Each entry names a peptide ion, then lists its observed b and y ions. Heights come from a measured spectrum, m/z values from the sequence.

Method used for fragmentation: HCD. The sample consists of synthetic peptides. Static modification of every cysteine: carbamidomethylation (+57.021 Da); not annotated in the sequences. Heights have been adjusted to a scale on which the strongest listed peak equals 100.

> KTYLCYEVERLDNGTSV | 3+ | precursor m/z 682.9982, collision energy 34
* 118.086 -> 55 <y1>
* 205.118 -> 100 <y2>
* 230.150 -> 10 <b2>
* 393.213 -> 7 <b3>
* 506.297 -> 17 <b4>
* 666.328 -> 17 <b5>
* 671.827 -> 9 <b10^2>
* 728.369 -> 5 <b11^2>
* 785.882 -> 20 <b12^2>
* 829.391 -> 12 <b6>
* 842.904 -> 9 <b13^2>
* 871.414 -> 16 <b14^2>
* 921.938 -> 9 <b15^2>
* 958.434 -> 10 <b7>
* 990.485 -> 4 <y9>

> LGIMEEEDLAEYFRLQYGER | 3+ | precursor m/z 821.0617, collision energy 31
* 171.113 -> 13 <b2>
* 175.119 -> 10 <y1>
* 284.197 -> 37 <b3>
* 415.237 -> 2 <b4>
* 524.246 -> 3 <y4>
* 534.783 -> 2 <y8^2>
* 544.280 -> 2 <b5>
* 616.315 -> 8 <y9^2>
* 673.323 -> 2 <b6>
* 680.836 -> 6 <y10^2>
* 716.354 -> 17 <y11^2>
* 765.389 -> 4 <y6>
* 772.896 -> 36 <y12^2>
* 830.410 -> 27 <y13^2>
* 894.931 -> 43 <y14^2>
* 959.453 -> 77 <y15^2>
* 1023.974 -> 96 <y16^2>
* 1089.494 -> 100 <y17^2>
* 1146.036 -> 5 <y18^2>
* 1174.547 -> 27 <y19^2>

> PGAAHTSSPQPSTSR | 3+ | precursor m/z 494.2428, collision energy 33
* 155.081 -> 1 <b2>
* 175.119 -> 3 <y1>
* 217.611 -> 2 <b5^2>
* 226.119 -> 14 <b3>
* 262.151 -> 1 <y2>
* 268.135 -> 4 <b6^2>
* 274.145 -> 16 <y5^2>
* 311.651 -> 4 <b7^2>
* 355.167 -> 10 <b8^2>
* 363.199 -> 3 <y3>
* 386.701 -> 8 <y7^2>
* 403.693 -> 6 <b9^2>
* 434.215 -> 5 <b5>
* 450.231 -> 9 <y4>
* 467.723 -> 5 <b10^2>
* 535.262 -> 2 <b6>
* 547.283 -> 100 <y5>
* 592.786 -> 1 <y11^2>
* 622.294 -> 3 <b7>
* 675.342 -> 5 <y6>
* 709.326 -> 15 <b8>
* 772.395 -> 10 <y7>
* 859.427 -> 3 <y8>
* 934.438 -> 4 <b10>
* 946.459 -> 3 <y9>